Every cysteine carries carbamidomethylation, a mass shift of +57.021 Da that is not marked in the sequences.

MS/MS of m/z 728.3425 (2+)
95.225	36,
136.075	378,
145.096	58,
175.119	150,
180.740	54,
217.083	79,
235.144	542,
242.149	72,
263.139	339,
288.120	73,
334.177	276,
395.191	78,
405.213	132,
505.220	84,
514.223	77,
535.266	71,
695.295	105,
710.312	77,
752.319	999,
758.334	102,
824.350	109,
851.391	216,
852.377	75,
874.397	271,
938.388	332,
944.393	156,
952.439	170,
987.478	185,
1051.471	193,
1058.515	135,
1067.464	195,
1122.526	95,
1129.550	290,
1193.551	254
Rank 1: YVAAINNDEATM[Oxidation]K, 0.99
Elemental formula: C61H98N16O23S | Calculated monoisotopic mass: 1454.6711 Da | Explained intensity: 58% | Source protein: Phosphodiesterase (TGME49_280410, A0A125YZR8) | Protein positions: 374-386 | Species: Toxoplasma gondii | Observed mass: 1454.670 Da | Residues whose order the peaks leave open: Y1-V2, D8-A10, T11-K13
Assignments: immonium Y at 136.075, a(2) at 235.144, internal VAA at 242.149, b(2) at 263.139, b(3) at 334.177, y(3) at 395.191, b(4) at 405.213, y(6) at 710.312, y(7) at 824.350, y(8)-CH4SO at 874.397, y(8) at 938.388, y(9)-CH4SO at 987.478, y(9) at 1051.471, y(10)-CH4SO at 1058.515, y(10) at 1122.526, y(11)-CH4SO at 1129.550, y(11) at 1193.551

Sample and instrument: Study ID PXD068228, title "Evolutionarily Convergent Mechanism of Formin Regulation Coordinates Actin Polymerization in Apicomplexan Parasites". Organism(s): Toxoplasma gondii ME49. Enzyme: trypsin. The peptides were measured on Orbitrap Eclipse.